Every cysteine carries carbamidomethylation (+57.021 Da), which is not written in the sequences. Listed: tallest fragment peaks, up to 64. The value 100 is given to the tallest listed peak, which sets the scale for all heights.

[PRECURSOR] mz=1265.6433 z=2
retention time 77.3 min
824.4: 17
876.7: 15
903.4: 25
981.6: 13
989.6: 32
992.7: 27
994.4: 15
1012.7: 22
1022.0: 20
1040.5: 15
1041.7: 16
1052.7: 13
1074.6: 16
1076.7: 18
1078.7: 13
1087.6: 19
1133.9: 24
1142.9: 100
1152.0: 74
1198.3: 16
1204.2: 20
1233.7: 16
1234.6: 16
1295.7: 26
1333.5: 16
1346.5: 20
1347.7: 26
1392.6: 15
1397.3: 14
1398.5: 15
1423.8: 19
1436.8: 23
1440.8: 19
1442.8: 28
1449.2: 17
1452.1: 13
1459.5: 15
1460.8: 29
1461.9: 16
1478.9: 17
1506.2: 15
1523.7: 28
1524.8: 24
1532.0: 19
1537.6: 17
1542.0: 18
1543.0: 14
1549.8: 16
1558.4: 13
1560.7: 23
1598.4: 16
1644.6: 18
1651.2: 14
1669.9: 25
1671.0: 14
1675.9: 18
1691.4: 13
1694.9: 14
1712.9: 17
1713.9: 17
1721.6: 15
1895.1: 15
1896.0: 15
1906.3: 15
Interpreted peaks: b_10 = 989.6, b_15-H2O = 1460.8, b_14-H2O = 1347.7, y_17 = 1669.9, y_14-H2O = 1436.8, b_16-H2O = 1532.0, b_11 = 1076.7, y_15 = 1542.0, b_15 = 1478.9, b_17 = 1712.9, b_17+i = 1713.9, b_15-H2O+i = 1461.9, b_16 = 1549.8, b_19-H2O = 1895.1, b_19-H2O+i = 1896.0, y_17+i = 1671.0, y_15+i = 1543.0, b_17-H2O = 1694.9, y_10 = 1052.7, y_9 = 981.6
Candidate: ISAIESLFGASMTGIAYSLFGGQPL
Posterior probability: 70%
Competing matches: something unlisted (confidence 30%)
Precursor neutral mass: 2529.272 Da

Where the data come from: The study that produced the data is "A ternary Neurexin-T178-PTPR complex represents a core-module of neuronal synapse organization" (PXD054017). The study covers Mus musculus and Rattus norvegicus. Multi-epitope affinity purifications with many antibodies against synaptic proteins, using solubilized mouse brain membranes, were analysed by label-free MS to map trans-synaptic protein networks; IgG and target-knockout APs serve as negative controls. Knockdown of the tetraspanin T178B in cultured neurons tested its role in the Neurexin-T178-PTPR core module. Sample conditions: material: brain membrane fraction; treatment: affinity purification with anti-TAFA2; method: Orbitrap Elite, CID top10. The proteins underwent trypsin digestion. Acquired with CID fragmentation. Low-resolution MS/MS; allow 0.5 m/z on fragment masses.